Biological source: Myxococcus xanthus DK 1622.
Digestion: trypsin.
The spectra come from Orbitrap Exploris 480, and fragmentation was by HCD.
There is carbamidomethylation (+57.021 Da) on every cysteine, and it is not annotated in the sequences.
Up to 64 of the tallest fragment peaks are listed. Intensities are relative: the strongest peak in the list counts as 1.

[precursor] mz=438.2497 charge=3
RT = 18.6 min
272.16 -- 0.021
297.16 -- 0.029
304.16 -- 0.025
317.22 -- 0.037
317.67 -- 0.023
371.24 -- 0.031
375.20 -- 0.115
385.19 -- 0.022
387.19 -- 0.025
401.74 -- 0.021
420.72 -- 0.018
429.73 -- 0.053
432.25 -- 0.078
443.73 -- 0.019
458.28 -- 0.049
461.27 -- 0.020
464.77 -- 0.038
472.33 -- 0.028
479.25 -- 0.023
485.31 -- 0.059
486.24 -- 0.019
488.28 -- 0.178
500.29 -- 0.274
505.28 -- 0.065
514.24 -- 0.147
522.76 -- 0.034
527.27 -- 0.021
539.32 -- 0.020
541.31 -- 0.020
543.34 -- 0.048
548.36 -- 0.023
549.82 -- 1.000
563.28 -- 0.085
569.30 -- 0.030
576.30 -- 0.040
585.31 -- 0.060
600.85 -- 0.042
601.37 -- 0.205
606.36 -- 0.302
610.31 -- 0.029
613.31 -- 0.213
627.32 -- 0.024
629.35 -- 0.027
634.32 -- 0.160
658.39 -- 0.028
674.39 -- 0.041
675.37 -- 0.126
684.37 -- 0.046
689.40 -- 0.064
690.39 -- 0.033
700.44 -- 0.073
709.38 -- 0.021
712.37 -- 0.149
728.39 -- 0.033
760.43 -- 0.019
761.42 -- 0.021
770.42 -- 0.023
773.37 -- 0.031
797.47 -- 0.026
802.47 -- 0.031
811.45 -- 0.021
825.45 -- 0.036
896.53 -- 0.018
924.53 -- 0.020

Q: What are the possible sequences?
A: RGNGEVVLLAER
Estimated probability: 99%

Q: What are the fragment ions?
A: y2 (304.16), y3 (375.20), b4 (385.19), parent-H2O^3+ (432.25), y8^2+ (464.77), a5 (486.24), y4 (488.28), b5 (514.24), y10-H2O^2+ (541.31), a6 (585.31), y5 (601.37), b6 (613.31), y6 (700.44), b7 (712.37), a8 (797.47), b8 (825.45)